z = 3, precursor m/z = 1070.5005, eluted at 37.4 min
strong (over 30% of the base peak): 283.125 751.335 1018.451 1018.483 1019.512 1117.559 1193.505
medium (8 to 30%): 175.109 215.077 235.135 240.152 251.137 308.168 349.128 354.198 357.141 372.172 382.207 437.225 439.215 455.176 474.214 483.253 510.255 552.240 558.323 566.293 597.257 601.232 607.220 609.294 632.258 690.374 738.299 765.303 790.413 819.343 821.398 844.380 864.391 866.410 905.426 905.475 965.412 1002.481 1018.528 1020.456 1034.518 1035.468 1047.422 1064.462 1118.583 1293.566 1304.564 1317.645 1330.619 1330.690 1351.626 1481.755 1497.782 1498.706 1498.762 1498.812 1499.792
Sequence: NPENYFAEVEQAAFTPANVVPGIGYSPD(+57.02)R
Confidence in the match: less likely, 35%
Marked peaks:
- 357.141: internal-SPD(+57.02)
- 382.207: internal-PANV
- 751.335: y6
- 1018.483: y9
- 1064.462: b9
- 1117.559: y10
- 1193.505: b10
- 1498.762: y14

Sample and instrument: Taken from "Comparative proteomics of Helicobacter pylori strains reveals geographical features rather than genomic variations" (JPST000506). The sample: organism: Helicobacter pylori. The proteins underwent trypsin digestion.